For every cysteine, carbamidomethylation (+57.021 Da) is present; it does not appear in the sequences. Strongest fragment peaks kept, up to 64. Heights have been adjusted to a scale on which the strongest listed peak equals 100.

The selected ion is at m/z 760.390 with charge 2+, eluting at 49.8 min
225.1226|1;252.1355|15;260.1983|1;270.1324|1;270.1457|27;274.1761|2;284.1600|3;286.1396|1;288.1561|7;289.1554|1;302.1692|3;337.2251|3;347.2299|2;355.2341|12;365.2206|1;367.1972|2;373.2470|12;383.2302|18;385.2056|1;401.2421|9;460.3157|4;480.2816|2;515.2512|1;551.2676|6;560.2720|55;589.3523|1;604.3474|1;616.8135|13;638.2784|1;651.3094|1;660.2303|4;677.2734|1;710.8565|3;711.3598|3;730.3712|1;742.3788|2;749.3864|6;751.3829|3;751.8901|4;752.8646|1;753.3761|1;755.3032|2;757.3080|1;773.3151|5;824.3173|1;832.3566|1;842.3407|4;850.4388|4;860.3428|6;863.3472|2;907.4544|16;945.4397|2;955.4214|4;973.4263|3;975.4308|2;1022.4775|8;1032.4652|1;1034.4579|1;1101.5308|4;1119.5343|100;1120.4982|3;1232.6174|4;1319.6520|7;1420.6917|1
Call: not identified
Precursor neutral mass: 1518.765 Da

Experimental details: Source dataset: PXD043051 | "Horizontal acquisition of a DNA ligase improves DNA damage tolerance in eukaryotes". The sample originates from Adineta vaga. The sample: material: whole animal soluble protein extract. Protein cleavage by trypsin. The instrument in this experiment was timsTOF Pro.